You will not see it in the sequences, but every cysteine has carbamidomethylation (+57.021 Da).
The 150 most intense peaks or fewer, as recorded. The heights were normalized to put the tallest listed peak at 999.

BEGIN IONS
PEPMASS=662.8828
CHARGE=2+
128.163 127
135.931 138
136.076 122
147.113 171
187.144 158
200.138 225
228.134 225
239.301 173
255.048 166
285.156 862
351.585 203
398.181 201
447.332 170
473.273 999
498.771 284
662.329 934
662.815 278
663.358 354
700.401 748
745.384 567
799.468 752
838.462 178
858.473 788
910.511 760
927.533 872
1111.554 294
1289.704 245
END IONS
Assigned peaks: y4 = 473.273; y8 = 927.533; b3 = 285.156; y7 = 799.468; y6 = 700.401; int NI-CO = 200.138; int NI = 228.134; y1 = 147.113
Ranking: {"VANIQVLNPQTK": 0.99}
Modified residues: none; Molecular formula: C58H101N17O18; Monoisotopic mass: 1323.7510 Da; Precursor error: -0.0 ppm; Explained intensity: 44%; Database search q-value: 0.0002; Neutral mass: 1323.751 Da

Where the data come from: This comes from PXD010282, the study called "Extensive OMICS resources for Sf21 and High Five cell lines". The study's record names Spodoptera frugiperda and Trichoplusia ni. Conditions of this sample: strain: High Five; material: cells; extract: tryptic peptides, high pH reversed-phase prefractionated; method: MaxQuant Andromeda peak list, HCD FTMS. Protease used: trypsin. Multiply charged fragments may be listed at their singly charged m/z, since the data were charge-deconvoluted.